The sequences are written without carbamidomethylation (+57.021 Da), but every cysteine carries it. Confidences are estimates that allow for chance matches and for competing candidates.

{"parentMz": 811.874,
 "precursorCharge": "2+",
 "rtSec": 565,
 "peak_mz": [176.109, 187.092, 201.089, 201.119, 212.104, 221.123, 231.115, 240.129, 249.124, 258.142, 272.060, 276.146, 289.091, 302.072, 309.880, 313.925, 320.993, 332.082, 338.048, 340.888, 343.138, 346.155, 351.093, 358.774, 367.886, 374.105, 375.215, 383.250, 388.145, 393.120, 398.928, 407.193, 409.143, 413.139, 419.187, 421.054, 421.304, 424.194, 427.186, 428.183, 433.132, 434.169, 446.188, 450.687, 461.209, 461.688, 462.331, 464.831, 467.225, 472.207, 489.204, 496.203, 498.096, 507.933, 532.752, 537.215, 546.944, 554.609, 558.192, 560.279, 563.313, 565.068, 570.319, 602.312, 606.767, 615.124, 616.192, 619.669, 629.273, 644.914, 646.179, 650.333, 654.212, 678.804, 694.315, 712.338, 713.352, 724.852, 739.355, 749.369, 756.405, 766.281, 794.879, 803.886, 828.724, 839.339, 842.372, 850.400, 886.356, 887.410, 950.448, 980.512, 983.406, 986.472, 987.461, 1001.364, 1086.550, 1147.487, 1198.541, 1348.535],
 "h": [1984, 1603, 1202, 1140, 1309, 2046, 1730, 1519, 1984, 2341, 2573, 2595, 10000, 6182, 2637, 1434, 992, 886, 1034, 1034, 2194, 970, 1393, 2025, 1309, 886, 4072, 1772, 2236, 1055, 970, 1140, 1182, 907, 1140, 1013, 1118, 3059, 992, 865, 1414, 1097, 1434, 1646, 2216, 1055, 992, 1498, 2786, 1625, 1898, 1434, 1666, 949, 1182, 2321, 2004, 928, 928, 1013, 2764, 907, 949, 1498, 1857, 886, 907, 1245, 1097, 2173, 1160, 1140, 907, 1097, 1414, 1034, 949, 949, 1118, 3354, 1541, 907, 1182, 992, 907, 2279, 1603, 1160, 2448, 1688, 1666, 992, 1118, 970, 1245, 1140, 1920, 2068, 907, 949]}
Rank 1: FTCQVTHEGSTVEK
Estimated probability: 90%
Mods: only the fixed ones; Theoretical neutral mass: 1621.7406 Da; Explained intensity: 9%; Bond coverage: 4 of 13; Stretches of unproven order: F1-T2, C3-Q4, V5-H7, E8-S10, T11-K14
Peak annotations:
y7 749.369
b4 537.215
b10 1147.487
b2 249.124
y10 1086.550
b2-H2O 231.115
y6-H2O 602.312

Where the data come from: Enzyme used for proteolysis: trypsin.